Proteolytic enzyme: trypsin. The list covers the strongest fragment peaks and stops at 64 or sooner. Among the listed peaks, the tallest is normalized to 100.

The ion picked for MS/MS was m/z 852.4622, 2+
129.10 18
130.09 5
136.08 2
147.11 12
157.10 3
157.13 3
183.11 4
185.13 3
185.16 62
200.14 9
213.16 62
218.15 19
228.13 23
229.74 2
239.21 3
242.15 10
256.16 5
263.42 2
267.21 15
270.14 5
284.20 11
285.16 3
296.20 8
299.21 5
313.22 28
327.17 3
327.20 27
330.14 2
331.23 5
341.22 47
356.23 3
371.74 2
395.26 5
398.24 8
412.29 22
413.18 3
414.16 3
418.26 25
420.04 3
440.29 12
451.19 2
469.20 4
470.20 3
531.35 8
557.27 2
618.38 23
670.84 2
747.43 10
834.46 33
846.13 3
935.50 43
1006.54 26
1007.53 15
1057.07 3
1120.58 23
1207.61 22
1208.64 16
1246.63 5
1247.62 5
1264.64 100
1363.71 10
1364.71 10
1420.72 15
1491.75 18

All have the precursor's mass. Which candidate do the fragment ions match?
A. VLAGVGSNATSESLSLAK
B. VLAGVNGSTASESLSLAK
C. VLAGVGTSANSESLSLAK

A, VLAGVGSNATSESLSLAK. Matched b and y ion counts: 20 for A, 17 for B and 17 for C.

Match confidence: 0.99
Assignments:
m/z 147.11: y1
m/z 218.15: y2
m/z 331.23: y3
m/z 418.26: y4
m/z 531.35: y5
m/z 618.38: y6
m/z 747.43: y7
m/z 834.46: y8
m/z 935.50: y9
m/z 1006.54: y10
m/z 1120.58: y11
m/z 1207.61: y12
m/z 1264.64: y13
m/z 1363.71: y14
m/z 1420.72: y15
m/z 1491.75: y16
m/z 213.16: b2
m/z 284.20: b3
m/z 341.22: b4
m/z 440.29: b5
m/z 129.10: y1-18
m/z 130.09: y1-17
m/z 200.14: y2-18
m/z 313.22: y3-18
m/z 1246.63: y13-18
m/z 1247.62: y13-17
m/z 185.16: a2
m/z 412.29: a5
m/z 157.10: GV internal
m/z 157.13: LA-28 internal
m/z 185.13: LA internal
m/z 228.13: AGV internal
m/z 242.15: LAG internal
m/z 285.16: AGVG internal
m/z 330.14: GSNA internal
m/z 1364.71: y14 isotope